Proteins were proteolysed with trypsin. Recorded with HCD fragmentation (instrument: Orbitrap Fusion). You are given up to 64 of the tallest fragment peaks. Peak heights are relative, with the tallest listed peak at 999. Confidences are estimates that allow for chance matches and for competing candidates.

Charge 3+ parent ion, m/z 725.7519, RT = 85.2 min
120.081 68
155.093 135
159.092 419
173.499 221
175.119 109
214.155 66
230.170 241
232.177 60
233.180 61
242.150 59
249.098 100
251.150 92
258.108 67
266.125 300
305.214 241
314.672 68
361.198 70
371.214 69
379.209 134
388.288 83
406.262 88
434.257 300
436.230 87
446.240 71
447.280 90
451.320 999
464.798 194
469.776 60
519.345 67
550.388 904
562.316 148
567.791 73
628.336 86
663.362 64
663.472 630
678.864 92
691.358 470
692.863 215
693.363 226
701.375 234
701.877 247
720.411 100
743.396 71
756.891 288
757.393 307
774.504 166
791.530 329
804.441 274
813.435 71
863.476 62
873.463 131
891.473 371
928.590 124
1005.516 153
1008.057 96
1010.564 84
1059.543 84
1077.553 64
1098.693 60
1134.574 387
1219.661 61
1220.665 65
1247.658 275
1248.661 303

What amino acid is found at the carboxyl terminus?
K = lysine.

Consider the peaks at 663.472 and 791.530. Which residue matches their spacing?
That is a gap of 128.058, so it matches glutamine (Q) (residue mass 128.059).

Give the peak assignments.
451.32 = y1, 550.39 = y2, 663.47 = y3, 791.53 = y4, 928.59 = y5, 464.80 = y5²⁺, 1098.69 = y7, 434.26 = b1, 562.32 = b2, 691.36 = b3, 804.44 = b4, 891.47 = b5, 1077.55 = b6, 1134.57 = b7, 1247.66 = b8, 692.86 = b9²⁺, 756.89 = b10²⁺, 813.44 = b11²⁺, 774.50 = y4-NH3, 873.46 = b5-H2O, 1059.54 = b6-H2O, 406.26 = a1, 663.36 = a3, 863.48 = a5, 1219.66 = a8, 214.16 = QI-CO internal, 242.15 = QI internal, 251.15 = LH internal, 258.11 = QE internal, 266.13 = HQ internal, 379.21 = LHQ internal, 436.23 = GLHQ internal, 159.09 = imm. W, 305.21 = tag ion, 693.36 = b9²⁺ M+1, 757.39 = b10²⁺ M+1, 1220.67 = a8 M+1, 1248.66 = b8 M+1

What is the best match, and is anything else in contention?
{"[+304.2071]-EQELSWGLHQIVK[+304.2071]": "near certain, 99%"}

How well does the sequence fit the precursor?
The calculated m/z equals 725.7521; accordingly, the error equals -0.3 ppm.

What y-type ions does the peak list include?
y1, y2, y3, y4, y5 and y7.

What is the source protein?
N-terminal kinase-like protein (Scyl1, Q5M9F8), residues 114 to 126.

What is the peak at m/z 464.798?
The ion y5²⁺ gives the peak at m/z 464.798; it corresponds to the last 5 residues (HQIVK), charge 2+.